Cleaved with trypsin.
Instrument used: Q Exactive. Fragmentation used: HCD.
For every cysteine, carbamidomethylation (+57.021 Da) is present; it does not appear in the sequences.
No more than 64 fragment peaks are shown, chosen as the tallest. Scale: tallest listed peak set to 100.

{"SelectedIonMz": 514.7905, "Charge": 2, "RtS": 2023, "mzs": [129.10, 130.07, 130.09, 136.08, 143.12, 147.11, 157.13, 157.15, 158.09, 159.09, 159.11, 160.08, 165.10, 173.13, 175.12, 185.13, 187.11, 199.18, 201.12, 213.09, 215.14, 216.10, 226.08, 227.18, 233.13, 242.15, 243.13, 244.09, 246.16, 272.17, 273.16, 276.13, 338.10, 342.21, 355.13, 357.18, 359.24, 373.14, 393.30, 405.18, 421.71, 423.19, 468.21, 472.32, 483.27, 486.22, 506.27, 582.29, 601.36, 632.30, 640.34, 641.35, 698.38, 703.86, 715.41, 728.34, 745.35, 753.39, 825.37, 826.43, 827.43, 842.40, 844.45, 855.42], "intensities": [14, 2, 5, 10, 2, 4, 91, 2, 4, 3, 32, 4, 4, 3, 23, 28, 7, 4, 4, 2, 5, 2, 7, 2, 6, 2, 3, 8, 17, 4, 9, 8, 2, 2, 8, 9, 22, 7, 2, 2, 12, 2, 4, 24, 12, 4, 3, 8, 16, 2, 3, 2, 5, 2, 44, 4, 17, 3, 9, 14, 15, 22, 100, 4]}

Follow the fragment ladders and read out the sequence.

The precursor has m/z 514.7905 and charge 2+, which gives a neutral mass of 1027.566 Da.

Start at 19.018 (water plus a proton) and follow the y series from the C-terminus:
y1 175.12: +156.10 = R
y2 246.16: +71.04 = A
y3 359.24: +113.08 = L/I
y4 472.32: +113.08 = L/I
y5 601.36: +129.04 = E
y6 715.41: +114.05 = N
y7 844.45: +129.04 = E
Step from the last y ion to MH+: 184.12 = a mass that would fit A + L/I

From these steps alone: <184.12>ENELLAR. I and L are not distinguished.

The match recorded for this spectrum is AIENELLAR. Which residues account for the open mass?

184.12 Da is AI, whose residues add up to 184.121.
The peptide's calculated mass is 1027.566 Da.

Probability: 0.99
Matched peaks:
175.12,y(1)
246.16,y(2)
359.24,y(3)
472.32,y(4)
601.36,y(5)
715.41,y(6)
844.45,y(7)
185.13,b(2)
158.09,y(1)-NH3
342.21,y(3)-NH3
698.38,y(6)-NH3
157.13,a(2)
199.18,LL-CO internal
215.14,IE-CO internal
216.10,EN-CO internal
226.08,EN-H2O internal
227.18,LL internal
243.13,IE internal
244.09,EN internal
355.13,ENE-H2O internal
357.18,IEN internal
373.14,ENE internal
486.22,IENE internal